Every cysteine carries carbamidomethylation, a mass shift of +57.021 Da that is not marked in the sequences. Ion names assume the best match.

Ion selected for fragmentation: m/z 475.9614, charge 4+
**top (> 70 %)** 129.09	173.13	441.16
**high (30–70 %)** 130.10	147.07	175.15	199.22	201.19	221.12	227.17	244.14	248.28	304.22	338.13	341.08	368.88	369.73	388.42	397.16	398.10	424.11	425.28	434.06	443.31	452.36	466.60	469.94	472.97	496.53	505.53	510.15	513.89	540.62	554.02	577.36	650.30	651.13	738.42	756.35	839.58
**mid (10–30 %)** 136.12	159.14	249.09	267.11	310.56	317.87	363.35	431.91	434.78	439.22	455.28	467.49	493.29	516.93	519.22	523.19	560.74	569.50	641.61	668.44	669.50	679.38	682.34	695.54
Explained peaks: 175.15 is y1+ +R, 304.22 is y2+ +E, 441.16 is y3+ +H, 669.50 is y5+ +EV, 756.35 is y6+ +S, 569.50 is y9++ +SM(ox)M(ox), 682.34 is y11++ +PE, 455.28 is y11+++, 201.19 is b2+ +IS, 516.93 is y8-H2O++, 173.13 is a2+, 244.14 is a3+
Hits:
- ISAEHPESM(ox)M(ox)SEVHER [99%]
Modifications: oxidation on M9 and oxidation on M10 | Monoisotopic mass: 1899.8091 Da | Explained intensity: 22% | Bonds covered: 8 of 15 | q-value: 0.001 | Protein match: Coiled-coil domain-containing protein 141 (CCDC141, Q6ZP82) | Location: 1315-1330 | Organism: Homo sapiens

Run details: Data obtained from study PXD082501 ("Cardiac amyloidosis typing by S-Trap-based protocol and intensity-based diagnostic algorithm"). The biological source of the sample is Homo sapiens. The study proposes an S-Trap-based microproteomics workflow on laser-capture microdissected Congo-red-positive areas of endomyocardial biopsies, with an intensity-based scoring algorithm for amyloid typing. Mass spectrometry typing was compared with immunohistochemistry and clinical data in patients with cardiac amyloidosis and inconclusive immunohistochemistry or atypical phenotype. Sample details: material: endomyocardial biopsy, amyloid-rich microdissected area; clinical group: cardiac amyloidosis; extract: S-Trap tryptic digest. Protease used: trypsin. MS2 spectra: HCD, acquired on Orbitrap Fusion. Fragment tolerance: 0.5 m/z.